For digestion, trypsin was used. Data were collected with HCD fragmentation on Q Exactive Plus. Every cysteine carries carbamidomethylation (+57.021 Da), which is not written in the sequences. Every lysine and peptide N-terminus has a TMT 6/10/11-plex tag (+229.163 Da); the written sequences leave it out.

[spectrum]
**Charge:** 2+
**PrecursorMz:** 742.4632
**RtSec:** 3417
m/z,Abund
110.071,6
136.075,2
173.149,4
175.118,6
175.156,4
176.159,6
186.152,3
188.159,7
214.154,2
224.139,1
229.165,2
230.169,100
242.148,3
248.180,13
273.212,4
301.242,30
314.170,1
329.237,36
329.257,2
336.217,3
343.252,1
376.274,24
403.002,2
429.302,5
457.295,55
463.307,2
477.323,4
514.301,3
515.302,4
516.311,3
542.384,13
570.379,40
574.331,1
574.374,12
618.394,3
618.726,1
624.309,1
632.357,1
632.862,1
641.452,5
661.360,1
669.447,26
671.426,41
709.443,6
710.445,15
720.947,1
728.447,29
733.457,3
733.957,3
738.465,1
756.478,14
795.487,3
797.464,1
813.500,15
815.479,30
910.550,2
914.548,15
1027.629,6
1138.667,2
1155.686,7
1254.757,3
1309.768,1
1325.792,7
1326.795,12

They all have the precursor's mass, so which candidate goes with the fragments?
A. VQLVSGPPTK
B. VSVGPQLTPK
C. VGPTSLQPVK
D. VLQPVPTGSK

The answer is VQLVSGPPTK, option A.

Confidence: very high
Interpreted peaks: 214.154 is internal QL-CO | 230.169 is intact tag | 242.148 is internal QL | 301.242 is a1 | 329.237 is b1 | 376.274 is y1 | 429.302 is a2 | 457.295 is b2 | 477.323 is y2 | 542.384 is a3 | 570.379 is b3 | 574.374 is y3 | 641.452 is a4 | 669.447 is b4 | 671.426 is y4 | 728.447 is y5 | 733.457 is precursor-H2O^2+ | 733.957 is precursor-H2O^2+ 13C | 738.465 is b5-H2O | 756.478 is b5 | 795.487 is b6-H2O | 797.464 is y6-H2O | 813.500 is b6 | 815.479 is y6 | 910.550 is b7 | 914.548 is y7 | 1027.629 is y8 | 1138.667 is y9-NH3 | 1155.686 is y9